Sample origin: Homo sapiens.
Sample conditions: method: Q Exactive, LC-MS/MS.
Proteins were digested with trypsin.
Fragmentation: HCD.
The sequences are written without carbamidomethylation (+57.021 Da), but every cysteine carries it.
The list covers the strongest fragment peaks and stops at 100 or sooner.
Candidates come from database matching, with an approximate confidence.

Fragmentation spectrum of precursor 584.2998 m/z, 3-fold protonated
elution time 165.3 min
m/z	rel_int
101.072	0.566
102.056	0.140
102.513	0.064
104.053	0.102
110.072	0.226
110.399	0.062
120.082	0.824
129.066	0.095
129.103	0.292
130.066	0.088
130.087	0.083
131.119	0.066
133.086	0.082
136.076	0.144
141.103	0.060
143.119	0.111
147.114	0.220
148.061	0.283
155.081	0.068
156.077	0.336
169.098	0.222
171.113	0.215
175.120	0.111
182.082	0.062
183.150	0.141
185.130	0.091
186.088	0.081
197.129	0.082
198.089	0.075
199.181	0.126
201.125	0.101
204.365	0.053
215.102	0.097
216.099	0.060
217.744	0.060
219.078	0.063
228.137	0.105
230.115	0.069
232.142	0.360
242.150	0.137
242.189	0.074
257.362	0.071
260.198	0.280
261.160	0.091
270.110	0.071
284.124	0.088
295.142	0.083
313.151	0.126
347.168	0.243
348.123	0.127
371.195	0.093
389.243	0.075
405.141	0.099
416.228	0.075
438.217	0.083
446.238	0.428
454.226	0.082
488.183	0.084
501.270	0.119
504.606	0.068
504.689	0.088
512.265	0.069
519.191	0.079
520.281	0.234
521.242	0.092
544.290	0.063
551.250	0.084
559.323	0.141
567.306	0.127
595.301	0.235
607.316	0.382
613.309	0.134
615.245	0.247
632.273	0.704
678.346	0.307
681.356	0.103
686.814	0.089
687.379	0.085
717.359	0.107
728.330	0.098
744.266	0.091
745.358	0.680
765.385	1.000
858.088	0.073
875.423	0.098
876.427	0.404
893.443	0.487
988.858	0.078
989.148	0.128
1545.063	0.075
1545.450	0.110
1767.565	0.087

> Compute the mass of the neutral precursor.
First m/z − 1.00728, then × 3: 1749.878 Da.

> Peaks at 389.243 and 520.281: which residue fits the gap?
A gap of 131.038 fits methionine (M), residue mass 131.040.

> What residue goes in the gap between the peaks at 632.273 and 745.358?
The step is 113.085; leucine or isoleucine (L/I) has residue mass 113.084 and matches it.

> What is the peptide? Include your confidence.
LNM[Oxidation]EQLLQSASMELK (0.99)

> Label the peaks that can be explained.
{"101.072": "imm. Q", "102.056": "imm. E", "104.053": "imm. M", "129.103": "y1-H2O", "130.087": "y1-NH3", "147.114": "y1", "228.137": "b2", "242.189": "y2-H2O", "260.198": "y2", "348.123": "SME internal", "371.195": "EQL internal", "389.243": "y3", "438.217": "y8-H2O^2+", "519.191": "NM[Oxidation]EQ internal", "520.281": "y4", "607.316": "y5", "615.245": "b5-NH3", "632.273": "b5", "678.346": "y6", "681.356": "b6-CH4SO", "717.359": "a6", "728.330": "b6-NH3", "745.358": "b6", "765.385": "y7", "893.443": "y8"}

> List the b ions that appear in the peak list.
b2, b5 and b6.

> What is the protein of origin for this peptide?
Glypican-3 (GPC3, P51654), residues 87 to 101.

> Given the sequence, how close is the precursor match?
The theoretical value, m/z 584.2953, yields a relative error of +7.7 ppm.

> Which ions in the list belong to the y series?
y1, y2, y3, y4, y5, y6, y7 and y8.